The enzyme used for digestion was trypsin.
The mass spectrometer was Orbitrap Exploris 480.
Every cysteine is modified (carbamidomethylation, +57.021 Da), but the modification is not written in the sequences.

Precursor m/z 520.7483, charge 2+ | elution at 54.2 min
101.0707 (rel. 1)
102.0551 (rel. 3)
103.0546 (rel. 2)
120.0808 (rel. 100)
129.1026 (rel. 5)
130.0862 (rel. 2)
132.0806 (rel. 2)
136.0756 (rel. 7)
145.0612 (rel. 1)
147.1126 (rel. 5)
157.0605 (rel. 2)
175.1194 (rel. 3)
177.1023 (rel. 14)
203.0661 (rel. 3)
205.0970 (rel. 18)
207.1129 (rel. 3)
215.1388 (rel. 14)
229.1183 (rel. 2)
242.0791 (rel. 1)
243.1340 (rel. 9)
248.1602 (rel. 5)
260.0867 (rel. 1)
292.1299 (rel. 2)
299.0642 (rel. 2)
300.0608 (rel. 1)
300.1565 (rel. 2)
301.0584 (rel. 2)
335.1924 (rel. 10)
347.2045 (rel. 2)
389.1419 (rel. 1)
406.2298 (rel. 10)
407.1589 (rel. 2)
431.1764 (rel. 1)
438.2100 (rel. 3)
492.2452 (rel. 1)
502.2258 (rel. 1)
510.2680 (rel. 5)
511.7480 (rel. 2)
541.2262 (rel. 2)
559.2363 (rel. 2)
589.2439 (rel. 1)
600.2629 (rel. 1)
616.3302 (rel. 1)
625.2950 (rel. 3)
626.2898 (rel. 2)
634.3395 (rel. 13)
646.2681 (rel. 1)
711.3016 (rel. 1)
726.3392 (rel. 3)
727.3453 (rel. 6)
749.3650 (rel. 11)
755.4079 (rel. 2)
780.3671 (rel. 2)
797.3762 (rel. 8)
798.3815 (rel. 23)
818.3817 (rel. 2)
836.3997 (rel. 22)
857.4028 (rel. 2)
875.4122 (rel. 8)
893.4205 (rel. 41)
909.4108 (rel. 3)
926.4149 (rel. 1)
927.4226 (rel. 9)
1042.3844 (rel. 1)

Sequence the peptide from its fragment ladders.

Neutral mass 1039.482 Da (precursor m/z 520.7483, 2+).

Series: y; read from: C-terminus; start: water plus a proton (19.018):
y1 147.1126: +128.0948 = K
y2 248.1602: +101.0476 = T
y3 335.1924: +87.0322 = S
y4 406.2298: +71.0374 = A
y6 634.3395: +228.1097 = a gap, perhaps D + L/I, or E + V, or M + P
y7 749.3650: +115.0255 = D
y8 836.3997: +87.0347 = S
y9 893.4205: +57.0208 = G
What remains between the final y ion and the whole peptide (MH+)? 147.07 = F

Beginning at a proton (1.007), read the b ions from the N-terminus:
b2 205.0970: +204.0897 = a gap, perhaps F + G
b3 292.1299: +87.0329 = S
b4 407.1589: +115.0290 = D

Partial sequence: FGSD[228.1097 Da]ASTK.

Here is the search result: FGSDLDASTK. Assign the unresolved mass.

The gap of 228.1097 is LD, calculated 228.111.
Whole peptide: calculated 1039.482 Da, measured 1039.482.

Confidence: secure
Peak labels: 120.0808 is imm F | 129.1026 is y1-H2O | 130.0862 is y1-NH3 | 145.0612 is internal GS | 147.1126 is y1 | 177.1023 is a2 | 203.0661 is internal SD | 205.0970 is b2 | 229.1183 is internal DL | 242.0791 is internal GSD-H2O | 248.1602 is y2 | 260.0867 is internal GSD | 292.1299 is b3 | 300.1565 is internal LDA | 335.1924 is y3 | 389.1419 is b4-H2O | 406.2298 is y4 | 407.1589 is b4 | 431.1764 is internal SDLD | 438.2100 is y9-H2O++ | 502.2258 is b5-H2O | 511.7480 is precursor-H2O++ | 616.3302 is y6-H2O | 634.3395 is y6 | 749.3650 is y7 | 818.3817 is y8-H2O | 836.3997 is y8 | 875.4122 is y9-H2O | 893.4205 is y9